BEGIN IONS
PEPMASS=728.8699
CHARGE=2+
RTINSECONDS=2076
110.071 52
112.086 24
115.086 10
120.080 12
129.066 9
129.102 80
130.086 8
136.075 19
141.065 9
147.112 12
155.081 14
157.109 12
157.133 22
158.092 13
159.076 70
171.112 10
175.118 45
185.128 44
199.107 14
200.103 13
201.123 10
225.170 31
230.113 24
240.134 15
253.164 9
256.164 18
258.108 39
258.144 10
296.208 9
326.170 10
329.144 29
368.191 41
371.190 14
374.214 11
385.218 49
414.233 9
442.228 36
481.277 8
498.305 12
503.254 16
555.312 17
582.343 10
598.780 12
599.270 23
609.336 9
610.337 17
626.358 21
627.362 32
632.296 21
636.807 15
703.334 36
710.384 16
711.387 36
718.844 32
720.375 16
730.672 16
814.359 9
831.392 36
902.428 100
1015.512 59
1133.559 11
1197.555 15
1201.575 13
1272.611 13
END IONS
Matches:
* IAAE(cam)IAQAEEQAR, 90%
Modifications: carbamidomethylation on E4 | Elemental formula: C60H101N19O23 | Explained intensity: 41% | Cleavages seen: 10 of 12 | Protein: SWI/SNF-related matrix-associated actin-dependent regulator of chromatin subfamily E member 1 (SMARCE1, Q969G3) | Protein positions: 285-297 | Observed mass: 1455.725 Da
Peak annotations:
mz,ion
175.118,y(1) +R
374.214,y(3) +QA
503.254,y(4) +E
632.296,y(5) +E
703.334,y(6) +A
831.392,y(7) +Q
902.428,y(8) +A
1015.512,y(9) +I
1201.575,y(10) +E(cam)
1272.611,y(11) +A
636.807,y(11)(2+)
185.128,b(2) +IA
256.164,b(3) +A
442.228,b(4) +E(cam)
555.312,b(5) +I
157.109,y(1)-H2O
158.092,y(1)-NH3
814.359,y(7)-NH3
157.133,a(2)
414.233,a(4)
329.144,int AAE(cam)
371.190,int AE(cam)I
112.086,imm R-NH3

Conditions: The sample analysed here came from Homo sapiens. Recorded for this sample: strain: Expi293F; material: purified recombinant PBAF complex bound to acetylated nucleosome; treatment: DSS cross-linking with ADP-BeF3. Proteins were subjected to digestion with trypsin. Mass spectrometer: Q Exactive. Fragmentation method: HCD.